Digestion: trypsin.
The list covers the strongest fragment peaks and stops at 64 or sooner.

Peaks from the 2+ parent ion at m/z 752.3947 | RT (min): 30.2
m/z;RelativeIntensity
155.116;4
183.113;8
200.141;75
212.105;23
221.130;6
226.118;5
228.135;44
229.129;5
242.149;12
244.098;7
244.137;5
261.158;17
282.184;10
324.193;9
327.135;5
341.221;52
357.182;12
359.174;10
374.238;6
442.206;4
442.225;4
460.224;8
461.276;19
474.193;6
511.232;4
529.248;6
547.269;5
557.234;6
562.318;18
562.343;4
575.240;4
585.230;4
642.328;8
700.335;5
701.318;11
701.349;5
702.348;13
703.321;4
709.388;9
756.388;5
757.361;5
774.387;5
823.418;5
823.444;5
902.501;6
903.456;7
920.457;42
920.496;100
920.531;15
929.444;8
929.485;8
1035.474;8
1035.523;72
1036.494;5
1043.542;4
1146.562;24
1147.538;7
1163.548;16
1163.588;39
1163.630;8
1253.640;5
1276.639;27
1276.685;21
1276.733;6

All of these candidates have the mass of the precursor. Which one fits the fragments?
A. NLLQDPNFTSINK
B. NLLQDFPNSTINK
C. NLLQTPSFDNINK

The peptide is NLLQDPNFTSINK (A). Matched b and y fragment ions: 12 for A, 9 for B and 7 for C.

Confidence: 99%
Explained peaks:
y2	261.16
y3	374.24
y4	461.28
y5	562.32
y6	709.39
y7	823.42
y8	920.50
y9	1035.52
y10	1163.59
y11	1276.64
b2	228.14
b3	341.22
b9	1043.54
y8-NH3	903.46
y10-NH3	1146.56
b3-NH3	324.19
a2	200.14
int PN	212.11
int LQD	357.18
int PNF	359.17
int PNFT	460.22